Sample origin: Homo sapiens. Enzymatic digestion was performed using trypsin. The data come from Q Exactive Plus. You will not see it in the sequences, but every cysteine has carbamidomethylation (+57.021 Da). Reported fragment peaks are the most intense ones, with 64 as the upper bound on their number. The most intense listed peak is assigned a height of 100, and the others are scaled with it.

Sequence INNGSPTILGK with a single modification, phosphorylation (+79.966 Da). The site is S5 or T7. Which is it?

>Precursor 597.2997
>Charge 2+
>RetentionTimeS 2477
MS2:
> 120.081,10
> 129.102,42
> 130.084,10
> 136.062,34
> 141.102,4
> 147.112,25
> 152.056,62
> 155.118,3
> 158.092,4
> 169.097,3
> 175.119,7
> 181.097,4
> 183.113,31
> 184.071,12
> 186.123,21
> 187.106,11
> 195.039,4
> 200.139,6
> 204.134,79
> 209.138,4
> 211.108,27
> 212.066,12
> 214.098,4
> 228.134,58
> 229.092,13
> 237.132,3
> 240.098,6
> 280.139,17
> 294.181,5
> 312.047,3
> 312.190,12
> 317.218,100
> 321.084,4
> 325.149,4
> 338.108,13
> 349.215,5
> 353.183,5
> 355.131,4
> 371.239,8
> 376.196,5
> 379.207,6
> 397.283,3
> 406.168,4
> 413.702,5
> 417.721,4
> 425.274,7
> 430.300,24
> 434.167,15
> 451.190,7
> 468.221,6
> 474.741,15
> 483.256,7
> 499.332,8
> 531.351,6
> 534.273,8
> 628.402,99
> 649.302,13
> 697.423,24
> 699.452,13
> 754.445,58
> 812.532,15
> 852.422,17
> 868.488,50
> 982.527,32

The modification is assigned to S5: INNGS(ph)PTILGK. Putting the modification on S5 matches y5 at 531.351 and y6 at 628.402; putting it on T7 does not.

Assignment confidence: 0.99
Annotation: 129.10 (y1-18); 130.08 (y1-17); 147.11 (y1); 186.12 (y2-18); 187.11 (y2-17); 200.14 (a2); 204.13 (y2); 211.11 (b2-17); 228.13 (b2); 229.09 (internal-NN); 294.18 (internal-PTI-18); 312.19 (internal-PTI); 317.22 (y3); 325.15 (b3-17); 349.22 (y7-98^2); 425.27 (internal-PTIL); 430.30 (y4); 468.22 (b5-98); 531.35 (y5); 628.40 (y6); 697.42 (y7-98); 754.45 (y8-98); 852.42 (y8); 868.49 (y9-98); 982.53 (y10-98)